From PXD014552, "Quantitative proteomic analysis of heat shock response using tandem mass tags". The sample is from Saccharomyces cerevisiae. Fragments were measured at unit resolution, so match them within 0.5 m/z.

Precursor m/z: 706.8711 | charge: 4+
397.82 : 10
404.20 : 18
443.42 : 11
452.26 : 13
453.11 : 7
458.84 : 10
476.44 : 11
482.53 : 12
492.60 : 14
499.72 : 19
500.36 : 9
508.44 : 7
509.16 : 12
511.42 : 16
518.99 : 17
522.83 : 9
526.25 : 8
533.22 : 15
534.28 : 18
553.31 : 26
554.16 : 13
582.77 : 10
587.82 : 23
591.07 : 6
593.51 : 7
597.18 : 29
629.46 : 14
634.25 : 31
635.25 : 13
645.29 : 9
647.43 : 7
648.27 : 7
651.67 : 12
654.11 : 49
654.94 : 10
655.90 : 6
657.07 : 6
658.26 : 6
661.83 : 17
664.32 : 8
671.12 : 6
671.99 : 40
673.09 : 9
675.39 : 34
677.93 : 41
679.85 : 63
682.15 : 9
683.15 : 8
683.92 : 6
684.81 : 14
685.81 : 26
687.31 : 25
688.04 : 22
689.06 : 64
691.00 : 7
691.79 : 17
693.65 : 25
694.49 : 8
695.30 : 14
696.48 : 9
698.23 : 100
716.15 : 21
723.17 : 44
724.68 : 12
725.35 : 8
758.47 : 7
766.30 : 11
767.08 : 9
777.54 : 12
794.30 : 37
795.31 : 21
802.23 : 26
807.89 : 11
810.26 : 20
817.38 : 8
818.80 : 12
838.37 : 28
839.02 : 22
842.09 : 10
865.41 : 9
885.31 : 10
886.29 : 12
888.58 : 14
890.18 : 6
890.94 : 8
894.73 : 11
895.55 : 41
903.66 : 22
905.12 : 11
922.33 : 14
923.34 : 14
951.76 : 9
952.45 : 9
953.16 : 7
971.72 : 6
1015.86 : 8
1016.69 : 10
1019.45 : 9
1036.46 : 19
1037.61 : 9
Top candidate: [+229.1629]-ASSIGGNSIK[+229.1629]ASSGINGAC[+57.0215]TETQR
Posterior probability: 99%
Alternative assignments: none found
Modifications: a TMT 6/10/11-plex tag on the N-terminus, a TMT 6/10/11-plex tag on K10 and carbamidomethylation on C19 | Monoisotopic mass: 2823.4551 Da | Precursor error: +0.1 ppm | Intensity explained: 16% | Cleavages seen: 11 of 23 | Precursor neutral mass: 2823.455 Da | Order not fixed by the main ion series: A1-G5, G6-I9, K10-A11, S13-I15, T22-R24
Marked peaks:
| m/z | ion |
|---|---|
| 404.20 | y3 +TQR |
| 533.22 | y4 +E |
| 634.25 | y5 +T |
| 794.30 | y6 +C[+57.0215] |
| 865.41 | y7 +A |
| 922.33 | y8 +G |
| 1036.46 | y9 +N |
| 647.43 | y12^2 +SGI |
| 691.00 | y13^2 +S |
| 905.12 | y15^2 +K[+229.1629]A |
| 645.29 | b5 |
| 723.17 | b11^2 |
| 635.25 | y5+i |
| 795.31 | y6+i |
| 1037.61 | y9+i |